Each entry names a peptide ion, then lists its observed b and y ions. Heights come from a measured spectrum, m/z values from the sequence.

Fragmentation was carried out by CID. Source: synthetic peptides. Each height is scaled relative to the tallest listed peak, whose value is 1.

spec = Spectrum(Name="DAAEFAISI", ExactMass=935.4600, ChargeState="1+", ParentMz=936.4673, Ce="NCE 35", masses=[387.15,534.22,550.32,605.26,718.34,805.37], heights=[0.010,0.040,0.020,0.360,1.000,0.470], assignment=["b4","b5","y5","b6","b7","b8"])

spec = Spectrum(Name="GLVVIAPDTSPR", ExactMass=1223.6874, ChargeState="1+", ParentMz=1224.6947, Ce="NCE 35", masses=[359.20,369.25,460.25,482.33,553.37,575.28,672.33,743.37,856.45,866.50,953.53,955.52,1054.59,1167.67], heights=[0.030,0.020,1.000,0.030,0.050,0.010,0.160,0.150,0.090,0.020,0.040,0.060,0.060,0.020], assignment=["y3","b4","y4","b5","b6","y5","y6","y7","y8","b9","b10","y9","y10","y11"])

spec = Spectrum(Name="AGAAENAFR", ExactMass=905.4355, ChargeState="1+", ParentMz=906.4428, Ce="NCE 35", masses=[322.19,393.22,507.27,514.23,585.26,636.31,707.35,732.33,778.38,835.41], heights=[0.070,0.090,1.000,0.010,0.130,0.040,0.070,0.170,0.180,0.110], assignment=["y2","y3","y4","b6","b7","y5","y6","b8","y7","y8"])

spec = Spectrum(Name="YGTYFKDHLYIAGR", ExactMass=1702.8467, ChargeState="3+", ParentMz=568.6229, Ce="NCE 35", masses=[175.12,221.09,232.14,303.18,322.14,346.71,415.24,416.26,472.75,485.20,506.73,536.80,579.32,610.33,632.27,644.80,691.86,692.41,701.35,736.86,742.39,760.37,765.37,770.90,829.47,875.39,944.49,1012.45,1125.54], heights=[0.030,0.060,0.020,0.220,0.070,0.050,0.090,0.500,0.070,0.020,0.210,0.140,1.000,0.270,0.040,0.140,0.290,0.600,0.100,0.030,0.210,0.020,0.010,0.430,0.030,0.040,0.040,0.110,0.010], assignment=["y1","b2","y2","y3","b3","y6 2+","y7 2+","y4","y8 2+","b4","b8 2+","y9 2+","y5","y10 2+","b5","b10 2+","y11 2+","y6","b11 2+","b12 2+","y12 2+","b6","b13 2+","y13 2+","y7","b7","y8","b8","b9"])

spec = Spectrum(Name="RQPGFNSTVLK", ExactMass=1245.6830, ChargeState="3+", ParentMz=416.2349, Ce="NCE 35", masses=[130.60,147.11,191.61,220.12,230.66,260.20,274.18,285.17,293.66,331.20,350.68,359.27,382.22,394.20,404.73,433.24,439.24,444.72,460.31,481.77,494.25,545.80,547.34,550.80,586.31,661.39,700.35,808.46], heights=[0.030,0.060,0.040,0.130,0.030,0.130,0.030,0.160,0.240,0.130,0.250,0.070,0.020,0.190,1.000,0.010,0.310,0.060,0.090,0.100,0.110,0.020,0.150,0.130,0.130,0.250,0.020,0.030], assignment=["y2 2+","y1","b3 2+","b4 2+","y4 2+","y2","y5 2+","b2","b5 2+","y6 2+","b6 2+","y3","b3","b7 2+","y7 2+","y8 2+","b4","b8 2+","y4","y9 2+","b9 2+","y10 2+","y5","b10 2+","b5","y6","b6","y7"])

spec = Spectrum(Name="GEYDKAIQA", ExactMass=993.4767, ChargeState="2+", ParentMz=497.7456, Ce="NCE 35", masses=[187.07,218.11,331.20,350.13,389.19,402.23,404.71,453.22,465.16,593.26,645.36,664.29,777.38,808.42,905.44], heights=[0.067,0.111,0.022,0.033,0.056,0.022,0.067,1.000,0.033,0.033,0.056,0.033,0.400,0.167,0.022], assignment=["b2","y2","y3","b3","b7 2+","y4","y7 2+","b8 2+","b4","b5","y6","b6","b7","y7","b8"])